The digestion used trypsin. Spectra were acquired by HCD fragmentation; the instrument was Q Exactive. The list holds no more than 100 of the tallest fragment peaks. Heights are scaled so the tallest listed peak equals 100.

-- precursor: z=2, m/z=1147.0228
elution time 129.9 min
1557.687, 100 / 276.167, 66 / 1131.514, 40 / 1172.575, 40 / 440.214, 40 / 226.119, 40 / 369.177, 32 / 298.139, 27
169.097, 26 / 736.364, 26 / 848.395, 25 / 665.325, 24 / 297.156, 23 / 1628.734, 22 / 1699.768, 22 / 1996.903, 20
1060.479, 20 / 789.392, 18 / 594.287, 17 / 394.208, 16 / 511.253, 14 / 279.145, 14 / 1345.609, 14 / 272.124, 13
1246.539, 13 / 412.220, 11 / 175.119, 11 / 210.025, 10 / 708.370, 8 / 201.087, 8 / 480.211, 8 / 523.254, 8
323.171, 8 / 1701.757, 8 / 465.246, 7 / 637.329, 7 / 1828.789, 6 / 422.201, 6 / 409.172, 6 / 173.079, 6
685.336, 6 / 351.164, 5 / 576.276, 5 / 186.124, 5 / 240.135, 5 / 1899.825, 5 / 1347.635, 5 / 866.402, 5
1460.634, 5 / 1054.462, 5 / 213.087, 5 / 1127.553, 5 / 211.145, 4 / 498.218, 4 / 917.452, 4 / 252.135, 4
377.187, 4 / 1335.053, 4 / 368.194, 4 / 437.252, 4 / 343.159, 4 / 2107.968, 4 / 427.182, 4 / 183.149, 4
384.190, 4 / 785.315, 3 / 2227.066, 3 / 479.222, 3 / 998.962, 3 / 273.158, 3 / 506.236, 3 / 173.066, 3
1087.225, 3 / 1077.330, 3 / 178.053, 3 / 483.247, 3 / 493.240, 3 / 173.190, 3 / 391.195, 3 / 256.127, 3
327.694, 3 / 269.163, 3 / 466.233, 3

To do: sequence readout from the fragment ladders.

Precursor at m/z 1147.0228 and 2+, hence neutral mass 2292.031 Da.

Reading from the C-terminal end, the y series starts at water plus a proton (19.018):
y1 175.119: +156.101 = R
y2 276.167: +101.048 = T
y3 391.195: +115.028 = D
y5 685.336: +294.141 = maybe F + F
y6 848.395: +163.059 = Y
y8 1060.479: +212.084 = a gap (could be D + P, in either order)
y9 1131.514: +71.035 = A
y10 1246.539: +115.025 = D
y11 1345.609: +99.070 = V
y12 1460.634: +115.025 = D
y13 1557.687: +97.053 = P
y14 1628.734: +71.047 = A
y15 1699.768: +71.034 = A
y(n) 1996.903: +297.135 = a gap that this step does not resolve
From: last y ion; to: whole peptide (MH+); difference: 296.14 = a gap that this step does not resolve

b series, N-terminal end first, starting from the mass of a proton (1.007):
b2 169.097: +168.090 = a gap (could be A + P, in either order)
b3 297.156: +128.059 = Q
b4 394.208: +97.052 = P
b5 465.246: +71.038 = A
b6 594.287: +129.041 = E
b7 665.325: +71.038 = A
b8 736.364: +71.039 = A

The steps fix (168.090 Da)QPAEAAPDVDA(212.084 Da)Y(294.141 Da)DTR, where a mass stands for residues that they leave open.

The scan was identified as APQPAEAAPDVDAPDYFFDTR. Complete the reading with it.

- AP: calculated 168.090, observed 168.090
- PD: calculated 212.080, observed 212.084
- FF: calculated 294.137, observed 294.141
Whole peptide: calculated 2292.033 Da, measured 2292.031.

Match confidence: 99%
Assigned peaks: [(169.10, "b2"), (175.12, "y1"), (201.09, "AE internal"), (213.09, "PD internal"), (226.12, "PQ internal"), (240.14, "AAP internal"), (269.16, "a3"), (272.12, "AEA internal"), (276.17, "y2"), (279.15, "b3-18"), (297.16, "b3"), (298.14, "PAE internal"), (323.17, "PQP internal"), (343.16, "AEAA internal"), (369.18, "PAEA internal"), (377.19, "b4-17"), (391.20, "y3"), (394.21, "b4"), (427.18, "PDVD internal"), (437.25, "a5"), (440.21, "PAEAA internal"), (465.25, "b5"), (498.22, "PDVDA internal"), (523.25, "PQPAE internal"), (576.28, "b6-18"), (594.29, "b6"), (637.33, "a7"), (665.33, "b7"), (685.34, "y5"), (708.37, "a8"), (736.36, "b8"), (785.32, "PDYFFD internal"), (848.40, "y6"), (998.96, "y18^2+"), (1054.46, "y19-17^2+"), (1060.48, "y8"), (1131.51, "y9"), (1246.54, "y10"), (1345.61, "y11"), (1460.63, "y12"), (1557.69, "y13"), (1628.73, "y14"), (1699.77, "y15"), (1828.79, "y16"), (1899.83, "y17"), (1996.90, "y18")]